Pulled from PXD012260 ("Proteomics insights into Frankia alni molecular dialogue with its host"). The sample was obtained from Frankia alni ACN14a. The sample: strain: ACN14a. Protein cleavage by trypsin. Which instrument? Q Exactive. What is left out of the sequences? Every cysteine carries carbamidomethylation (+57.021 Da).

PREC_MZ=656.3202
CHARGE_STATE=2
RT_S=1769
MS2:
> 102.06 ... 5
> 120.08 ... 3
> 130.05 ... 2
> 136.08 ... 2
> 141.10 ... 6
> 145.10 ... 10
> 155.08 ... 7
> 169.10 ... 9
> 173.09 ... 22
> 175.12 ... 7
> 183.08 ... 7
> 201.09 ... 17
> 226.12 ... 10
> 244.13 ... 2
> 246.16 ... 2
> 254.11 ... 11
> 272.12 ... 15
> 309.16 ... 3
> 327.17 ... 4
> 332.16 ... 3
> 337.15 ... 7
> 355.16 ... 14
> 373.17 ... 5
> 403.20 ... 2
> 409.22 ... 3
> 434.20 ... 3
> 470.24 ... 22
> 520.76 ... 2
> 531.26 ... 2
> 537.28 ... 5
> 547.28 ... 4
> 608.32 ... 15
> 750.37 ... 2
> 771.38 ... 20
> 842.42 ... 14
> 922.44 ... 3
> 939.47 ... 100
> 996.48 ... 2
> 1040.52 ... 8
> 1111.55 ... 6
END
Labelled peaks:
a1 102.06
Y immonium 136.08
internal-PA-CO 141.10
internal-PA 169.10
a2 173.09
y1 175.12
b2-H2O 183.08
b2 201.09
a3 244.13
y2 246.16
b3-H2O 254.11
b3 272.12
internal-PAY 332.16
b4-H2O 355.16
b4 373.17
internal-PAYA 403.20
y3 409.22
internal-AYAQ 434.20
y8++ 470.24
y9++ 520.76
internal-PAYAQ 531.26
y4 537.28
y10-H2O++ 547.28
y5 608.32
y6 771.38
y7 842.42
y8-NH3 922.44
y8 939.47
y9 1040.52
y10 1111.55
Likeliest peptide: EAATPAYAQYAR [0.99]
Share of listed intensity explained: 87%
Bond coverage: 10 of 11
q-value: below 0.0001
Taxon: Frankia alni